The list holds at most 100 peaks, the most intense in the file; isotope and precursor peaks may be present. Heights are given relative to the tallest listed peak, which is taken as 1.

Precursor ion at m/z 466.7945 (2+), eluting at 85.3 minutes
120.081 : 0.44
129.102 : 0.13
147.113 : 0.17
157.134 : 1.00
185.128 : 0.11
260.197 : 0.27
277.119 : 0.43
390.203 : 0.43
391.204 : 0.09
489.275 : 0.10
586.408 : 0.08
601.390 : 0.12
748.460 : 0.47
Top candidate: ALFEIVLK
Probability correct: 99%
Modifications: none
Elemental formula: C46H77N9O11
Matched intensity: 95%
Bond coverage: 4 of 7
Precursor neutral mass: 931.574 Da
Stretches of unproven order: A1-L2, E4-V6
Fragment assignments: 120.081 -> immonium F; 129.102 -> y(1)-H2O; 147.113 -> y(1); 157.134 -> a(2); 185.128 -> b(2); 260.197 -> y(2); 277.119 -> int FE; 390.203 -> int LFE; 391.204 -> int LFE iso1; 601.390 -> y(5); 748.460 -> y(6)

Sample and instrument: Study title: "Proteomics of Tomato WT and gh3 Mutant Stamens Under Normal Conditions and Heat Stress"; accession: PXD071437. The biological source of the sample is Solanum lycopersicum. Recorded for this sample: strain: Micro-Tom; material: stamens from 10 mm floral buds. The digesting enzyme was trypsin. Instrument: Q Exactive.